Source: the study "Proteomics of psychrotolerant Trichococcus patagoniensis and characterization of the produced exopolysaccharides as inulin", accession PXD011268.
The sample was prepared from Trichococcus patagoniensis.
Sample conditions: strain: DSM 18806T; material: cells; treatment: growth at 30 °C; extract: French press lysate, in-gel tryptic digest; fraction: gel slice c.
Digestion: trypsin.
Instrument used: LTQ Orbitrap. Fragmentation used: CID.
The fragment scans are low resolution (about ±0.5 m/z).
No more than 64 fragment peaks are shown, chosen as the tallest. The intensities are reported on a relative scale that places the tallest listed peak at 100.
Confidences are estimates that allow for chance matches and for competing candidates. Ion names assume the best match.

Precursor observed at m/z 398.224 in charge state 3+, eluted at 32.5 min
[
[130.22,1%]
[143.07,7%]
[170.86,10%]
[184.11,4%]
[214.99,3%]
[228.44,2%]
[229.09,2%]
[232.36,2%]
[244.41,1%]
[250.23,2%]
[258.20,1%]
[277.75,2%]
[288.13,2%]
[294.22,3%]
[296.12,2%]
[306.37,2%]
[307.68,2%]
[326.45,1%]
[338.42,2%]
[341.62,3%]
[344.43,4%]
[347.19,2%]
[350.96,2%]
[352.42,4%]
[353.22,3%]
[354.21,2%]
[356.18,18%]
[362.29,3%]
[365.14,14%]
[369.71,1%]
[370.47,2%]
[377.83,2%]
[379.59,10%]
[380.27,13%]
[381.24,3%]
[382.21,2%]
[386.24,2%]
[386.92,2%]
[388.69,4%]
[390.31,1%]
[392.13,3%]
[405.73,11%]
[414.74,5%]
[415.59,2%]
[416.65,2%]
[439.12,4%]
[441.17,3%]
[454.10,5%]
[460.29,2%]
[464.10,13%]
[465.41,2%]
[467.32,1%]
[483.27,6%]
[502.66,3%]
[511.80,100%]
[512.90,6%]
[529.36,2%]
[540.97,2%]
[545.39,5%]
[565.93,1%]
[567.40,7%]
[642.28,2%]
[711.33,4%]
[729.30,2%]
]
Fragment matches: 294.22: y2 +FK; 365.14: y3 +A; 464.10: y4 +V; 511.80: y8 2+; 379.59: y9 3+ +L; 170.86: b2 +GL; 729.30: b6; 414.74: b7 2+ +V; 711.33: b6-H2O; 356.18: b6-H2O 2+; 405.73: b7-H2O 2+; 143.07: a2
Top candidate: GLSRWEVAFK
Certainty: 0.95
Could also be: none close
Chemical formula: C56H85N15O14
Backbone bonds with an ion: 5 of 9
Protein match: Oligopeptide transport system permease protein (C8U37_10835, A0A2T5IKW4)
Location: 215-224
Taxon: Trichococcus patagoniensis